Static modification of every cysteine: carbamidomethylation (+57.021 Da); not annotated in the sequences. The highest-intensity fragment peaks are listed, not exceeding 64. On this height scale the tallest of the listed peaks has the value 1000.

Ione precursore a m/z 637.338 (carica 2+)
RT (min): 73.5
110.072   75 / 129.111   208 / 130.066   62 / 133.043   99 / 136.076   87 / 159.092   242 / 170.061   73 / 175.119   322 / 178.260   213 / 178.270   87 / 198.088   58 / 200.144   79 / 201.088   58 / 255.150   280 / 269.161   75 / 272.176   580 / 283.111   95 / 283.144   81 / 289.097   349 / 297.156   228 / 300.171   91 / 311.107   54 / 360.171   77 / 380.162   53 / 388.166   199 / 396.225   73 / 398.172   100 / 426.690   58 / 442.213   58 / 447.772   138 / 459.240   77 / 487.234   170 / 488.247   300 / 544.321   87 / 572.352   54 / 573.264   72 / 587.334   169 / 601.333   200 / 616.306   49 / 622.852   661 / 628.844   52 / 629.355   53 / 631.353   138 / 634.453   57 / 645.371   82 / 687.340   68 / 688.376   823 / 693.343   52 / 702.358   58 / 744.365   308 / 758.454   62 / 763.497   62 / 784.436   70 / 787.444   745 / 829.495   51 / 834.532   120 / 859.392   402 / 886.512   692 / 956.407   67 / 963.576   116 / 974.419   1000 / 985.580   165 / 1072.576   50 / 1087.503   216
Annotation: 175.119 y1; 544.321 y6; 631.353 y7; 688.376 y8; 787.444 y9; 886.512 y10; 985.580 y11; 289.097 b3; 388.166 b4; 487.234 b5; 360.171 a4; 459.240 a5; 133.043 imm C(cam)
Sequence: AGCVVVGSGAAGLR
P(correct): 99%
Elemental formula: C52H92N18O17S | Calculated monoisotopic mass: 1272.6609 Da | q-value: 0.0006 | Protein: Oxidoreductase protein (RHE_CH01730, Q2K9G1) | Location: 43-56 | Species: Rhizobium etli | Precursor neutral mass: 1272.661 Da | Residues the ladder does not order: A1-C3, G9-L13

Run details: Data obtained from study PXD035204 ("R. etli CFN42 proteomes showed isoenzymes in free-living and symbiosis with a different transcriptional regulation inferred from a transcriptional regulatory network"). Biological source: Rhizobium etli CFN 42. Proteins were subjected to digestion with trypsin. MS2 spectra: HCD, acquired on LTQ.